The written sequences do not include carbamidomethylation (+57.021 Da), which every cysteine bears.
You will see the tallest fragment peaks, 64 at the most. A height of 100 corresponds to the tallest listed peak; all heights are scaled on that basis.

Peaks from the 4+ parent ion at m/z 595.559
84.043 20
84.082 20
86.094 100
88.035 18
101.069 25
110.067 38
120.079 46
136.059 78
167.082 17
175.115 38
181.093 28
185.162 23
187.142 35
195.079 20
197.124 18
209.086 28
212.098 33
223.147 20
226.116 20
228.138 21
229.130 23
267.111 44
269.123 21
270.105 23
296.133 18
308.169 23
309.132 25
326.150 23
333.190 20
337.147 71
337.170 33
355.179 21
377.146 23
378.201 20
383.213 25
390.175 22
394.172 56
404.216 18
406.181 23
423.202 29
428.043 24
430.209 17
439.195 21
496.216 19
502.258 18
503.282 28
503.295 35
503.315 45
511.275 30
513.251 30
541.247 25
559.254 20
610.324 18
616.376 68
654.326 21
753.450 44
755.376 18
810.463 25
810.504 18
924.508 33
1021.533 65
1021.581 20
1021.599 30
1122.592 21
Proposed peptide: EPQGFIADATINTPNGHLVASAR [90%]
Modified residues: none | Theoretical neutral mass: 2378.1979 Da | Cleavages seen: 8 of 22 | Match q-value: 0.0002 | Protein's organism: Klebsiella pneumoniae | Neutral mass: 2378.207 Da | Residues the ladder does not order: E1-F5, I6-N12, T13-P14, V19-A20, S21-R23
Peak identities: 120.079 is imm F | 229.130 is y2-NH3 | 309.132 is internal NGH | 333.190 is y3 | 337.147 is b3-H2O | 394.172 is b4-H2O | 430.209 is internal PQGF | 503.295 is y5 | 541.247 is b5-H2O | 559.254 is b5 | 610.324 is y12-NH3++ | 616.376 is y6 | 654.326 is b6-H2O | 753.450 is y7 | 810.463 is y8 | 924.508 is y9 | 1122.592 is y11

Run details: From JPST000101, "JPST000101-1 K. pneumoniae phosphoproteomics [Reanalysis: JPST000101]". Sample origin: Klebsiella pneumoniae. Recorded for this sample: extract: phosphopeptide enrichment. The protease here was trypsin. The instrument used was TripleTOF 5600.